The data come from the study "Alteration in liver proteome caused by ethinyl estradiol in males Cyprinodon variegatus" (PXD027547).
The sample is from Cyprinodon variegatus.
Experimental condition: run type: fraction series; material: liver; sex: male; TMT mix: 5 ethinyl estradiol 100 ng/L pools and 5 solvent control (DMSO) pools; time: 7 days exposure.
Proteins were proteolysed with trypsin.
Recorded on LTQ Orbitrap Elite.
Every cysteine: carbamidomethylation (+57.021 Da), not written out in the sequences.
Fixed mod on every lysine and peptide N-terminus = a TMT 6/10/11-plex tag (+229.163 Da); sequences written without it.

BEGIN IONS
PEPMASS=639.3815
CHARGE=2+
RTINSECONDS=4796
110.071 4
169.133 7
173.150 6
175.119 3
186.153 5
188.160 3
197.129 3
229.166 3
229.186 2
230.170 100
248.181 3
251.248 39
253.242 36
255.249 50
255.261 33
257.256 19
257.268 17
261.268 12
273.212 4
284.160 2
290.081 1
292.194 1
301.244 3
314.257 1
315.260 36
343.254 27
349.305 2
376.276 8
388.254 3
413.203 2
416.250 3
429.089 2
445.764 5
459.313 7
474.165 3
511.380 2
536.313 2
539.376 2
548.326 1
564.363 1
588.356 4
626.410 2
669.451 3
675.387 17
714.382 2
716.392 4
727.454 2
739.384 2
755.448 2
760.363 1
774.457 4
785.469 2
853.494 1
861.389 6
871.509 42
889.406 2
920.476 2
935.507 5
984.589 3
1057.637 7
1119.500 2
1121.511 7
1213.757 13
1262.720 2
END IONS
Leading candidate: IPVSEM[Oxidation]K (prob. 0.90)
PTMs: oxidation on M6; Calculated mass: 1276.7467 Da; Mass error: +1.4 ppm; Matched intensity: 43%; Backbone bonds with an ion: 5 of 6; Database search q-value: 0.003; From protein: aconitate hydratase (A0A3Q2DEW0); Residues the ladder does not order: P2-V3
Interpreted peaks: 230.170 tag ion, 315.260 a1, 343.254 b1, 376.276 y1, 459.313 y2-CH4SO, 511.380 a3, 539.376 b3, 588.356 y3-CH4SO, 626.410 b4, 675.387 y4-CH4SO, 727.454 a5, 739.384 y4, 755.448 b5, 774.457 y5-CH4SO, 871.509 y6-CH4SO, 935.507 y6